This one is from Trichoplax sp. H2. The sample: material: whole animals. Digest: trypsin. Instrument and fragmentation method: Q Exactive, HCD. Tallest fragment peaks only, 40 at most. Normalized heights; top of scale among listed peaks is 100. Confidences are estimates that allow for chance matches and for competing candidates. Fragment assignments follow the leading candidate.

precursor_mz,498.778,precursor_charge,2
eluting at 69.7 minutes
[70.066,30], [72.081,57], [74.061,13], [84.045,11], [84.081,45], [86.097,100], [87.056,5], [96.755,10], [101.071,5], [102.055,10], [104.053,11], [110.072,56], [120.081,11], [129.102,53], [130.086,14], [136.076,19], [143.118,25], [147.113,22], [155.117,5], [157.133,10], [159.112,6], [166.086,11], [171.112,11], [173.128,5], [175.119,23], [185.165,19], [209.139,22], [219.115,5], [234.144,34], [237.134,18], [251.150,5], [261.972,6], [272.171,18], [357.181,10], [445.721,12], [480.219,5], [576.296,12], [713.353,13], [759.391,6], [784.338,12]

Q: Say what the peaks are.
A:
147.113  y1 +K
234.144  y2 +S
576.296  y5 +LND
713.353  y6 +H
357.181  y6++
171.112  b2 +GI
129.102  y1-H2O
130.086  y1-NH3
143.118  a2
480.219  HLND internal
84.081  imm K-NH3
86.097  imm L/I
87.056  imm N
110.072  imm H

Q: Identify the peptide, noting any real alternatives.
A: {"GILHLNDSK": "99%"}

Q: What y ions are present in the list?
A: y1, y2, y5 and y6.